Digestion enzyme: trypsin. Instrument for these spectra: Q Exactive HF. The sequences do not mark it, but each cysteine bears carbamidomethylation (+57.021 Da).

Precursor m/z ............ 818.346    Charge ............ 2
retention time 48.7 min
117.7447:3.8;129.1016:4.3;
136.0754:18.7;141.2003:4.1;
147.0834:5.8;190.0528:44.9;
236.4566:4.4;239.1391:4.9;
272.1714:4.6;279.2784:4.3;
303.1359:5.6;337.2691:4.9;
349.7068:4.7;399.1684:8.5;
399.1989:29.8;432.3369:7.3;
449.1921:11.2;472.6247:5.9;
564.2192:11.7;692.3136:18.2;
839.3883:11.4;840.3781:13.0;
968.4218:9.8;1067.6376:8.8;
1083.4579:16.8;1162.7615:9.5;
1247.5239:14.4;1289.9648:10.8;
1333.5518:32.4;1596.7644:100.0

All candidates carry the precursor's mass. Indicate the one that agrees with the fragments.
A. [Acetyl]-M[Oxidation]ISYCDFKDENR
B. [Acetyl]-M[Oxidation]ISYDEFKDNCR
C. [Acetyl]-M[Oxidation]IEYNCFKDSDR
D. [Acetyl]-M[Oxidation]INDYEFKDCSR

It's B: [Acetyl]-M[Oxidation]ISYDEFKDNCR. b and y ions matched to peaks: 4 for A, 9 for B, 3 for C and 3 for D.

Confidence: strong, 90%
Peak identities: 190.05: b1, 1333.55: y10, 136.08: imm Y, 692.31: y5, 1083.46: y8, 564.22: y4, 839.39: y6, 449.19: y3, 968.42: y7, 303.14: b2, 239.14: b2-CH4SO